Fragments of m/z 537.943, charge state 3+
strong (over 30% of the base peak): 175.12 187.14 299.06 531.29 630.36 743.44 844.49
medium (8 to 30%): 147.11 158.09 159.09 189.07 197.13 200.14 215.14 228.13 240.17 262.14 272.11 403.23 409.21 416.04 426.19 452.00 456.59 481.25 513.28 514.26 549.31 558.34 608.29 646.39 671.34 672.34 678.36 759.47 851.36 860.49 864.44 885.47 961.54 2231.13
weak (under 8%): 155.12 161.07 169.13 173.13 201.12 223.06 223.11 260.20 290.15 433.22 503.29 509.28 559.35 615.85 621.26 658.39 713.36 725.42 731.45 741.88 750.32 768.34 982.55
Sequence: YGTNANFTLVQLDR [99%]
Mods: none
Formula: C71H110N20O23
Calculated monoisotopic mass: 1610.8053 Da
Explained intensity: 50%
Bonds covered: 8 of 13
Order taken from the database: Y1-N6
Matched peaks:
y1 +R 175.12
y2 +D 290.15
y3 +L 403.23
y4 +Q 531.29
y5 +V 630.36
y6 +L 743.44
y7 +T 844.49
b6 621.26
b7 +F 768.34
y1-NH3 158.09
y4-H2O 513.28
y4-NH3 514.26
b7-H2O 750.32
b8-H2O 851.36
internal TL-CO 187.14
internal TL-H2O 197.13
internal VQ-CO 200.14
internal TL 215.14
internal VQ 228.13

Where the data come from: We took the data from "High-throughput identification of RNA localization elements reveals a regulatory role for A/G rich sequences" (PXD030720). The material is from Mus musculus. Proteolytic enzyme: trypsin. Spectra were acquired on Q Exactive HF. These are deconvoluted peaks, so an ion of higher charge, the precursor included, can appear at its 1+ m/z.